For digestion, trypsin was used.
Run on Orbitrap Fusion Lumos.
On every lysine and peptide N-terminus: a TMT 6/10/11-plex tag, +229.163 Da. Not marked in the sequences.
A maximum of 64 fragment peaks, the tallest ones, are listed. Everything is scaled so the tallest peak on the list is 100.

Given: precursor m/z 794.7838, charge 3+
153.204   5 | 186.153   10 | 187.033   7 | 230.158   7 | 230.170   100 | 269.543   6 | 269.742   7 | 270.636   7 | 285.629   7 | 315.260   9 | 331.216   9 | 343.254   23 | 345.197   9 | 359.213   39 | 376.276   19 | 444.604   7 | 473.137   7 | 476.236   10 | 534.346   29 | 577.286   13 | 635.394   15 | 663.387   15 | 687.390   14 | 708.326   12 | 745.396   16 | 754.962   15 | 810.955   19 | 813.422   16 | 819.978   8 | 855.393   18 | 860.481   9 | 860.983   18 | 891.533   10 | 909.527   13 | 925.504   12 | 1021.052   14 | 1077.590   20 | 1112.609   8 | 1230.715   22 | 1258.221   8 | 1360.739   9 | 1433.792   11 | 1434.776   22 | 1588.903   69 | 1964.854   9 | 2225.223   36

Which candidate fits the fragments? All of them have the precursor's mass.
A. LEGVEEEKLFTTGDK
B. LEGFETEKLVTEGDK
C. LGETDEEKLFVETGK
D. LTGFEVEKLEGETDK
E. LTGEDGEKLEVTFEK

C - LGETDEEKLFVETGK.

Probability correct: 99%
Fragment assignments: 376.276 y1 +K, 534.346 y3 +TG, 663.387 y4 +E, 909.527 y6 +FV, 754.962 y9++ +EKL, 343.254 b1 +L, 745.396 b5, 1360.739 b8 +EEK, 810.955 b10++ +LF, 860.481 b11++ +V, 315.260 a1, 230.170 whole tag